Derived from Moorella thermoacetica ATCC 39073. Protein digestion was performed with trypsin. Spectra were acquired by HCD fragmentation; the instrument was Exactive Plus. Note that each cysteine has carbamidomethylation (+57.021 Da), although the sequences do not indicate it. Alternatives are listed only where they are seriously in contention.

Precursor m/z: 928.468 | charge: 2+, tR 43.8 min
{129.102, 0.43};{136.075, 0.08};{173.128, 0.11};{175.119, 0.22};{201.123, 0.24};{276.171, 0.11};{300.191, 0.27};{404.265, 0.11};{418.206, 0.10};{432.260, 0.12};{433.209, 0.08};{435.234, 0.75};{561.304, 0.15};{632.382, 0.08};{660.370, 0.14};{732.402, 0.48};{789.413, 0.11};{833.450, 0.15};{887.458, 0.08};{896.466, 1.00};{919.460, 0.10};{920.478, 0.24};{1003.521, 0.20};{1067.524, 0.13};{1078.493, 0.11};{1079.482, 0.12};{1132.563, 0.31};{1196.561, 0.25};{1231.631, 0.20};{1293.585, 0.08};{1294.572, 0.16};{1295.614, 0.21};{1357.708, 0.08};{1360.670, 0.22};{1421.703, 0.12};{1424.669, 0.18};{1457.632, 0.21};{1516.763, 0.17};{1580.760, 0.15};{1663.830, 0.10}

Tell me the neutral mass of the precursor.
The m/z less the proton mass (1.00728), all multiplied by 2, is 1854.921 Da.

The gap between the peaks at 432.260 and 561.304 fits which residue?
Here the gap is 129.044, a match for glutamate (E) with its residue mass of 129.043.

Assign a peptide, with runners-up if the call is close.
KFGVEVEM(ox)STPTVPYR 0.99

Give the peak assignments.
175.12 (y(1)) | 435.23 (y(3)) | 732.40 (y(6)) | 833.45 (y(7)) | 920.48 (y(8)) | 1067.52 (y(9)) | 1196.56 (y(10)) | 1424.67 (y(12)) | 1580.76 (y(14)) | 276.17 (b(2)) | 432.26 (b(4)) | 561.30 (b(5)) | 660.37 (b(6)) | 789.41 (b(7)) | 1421.70 (b(13)) | 418.21 (y(3)-NH3) | 1003.52 (y(9)-CH4SO) | 1132.56 (y(10)-CH4SO) | 1231.63 (y(11)-CH4SO) | 1360.67 (y(12)-CH4SO) | 1516.76 (y(14)-CH4SO) | 1663.83 (y(15)-CH4SO) | 404.27 (a(4)) | 896.47 (p-CH4SO++) | 919.46 (p-H2O++) | 173.13 (TV-CO internal) | 201.12 (TV internal) | 433.21 (FGVE internal) | 136.08 (immonium Y)

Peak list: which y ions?
y1, y3, y6, y7, y8, y9, y10, y12 and y14.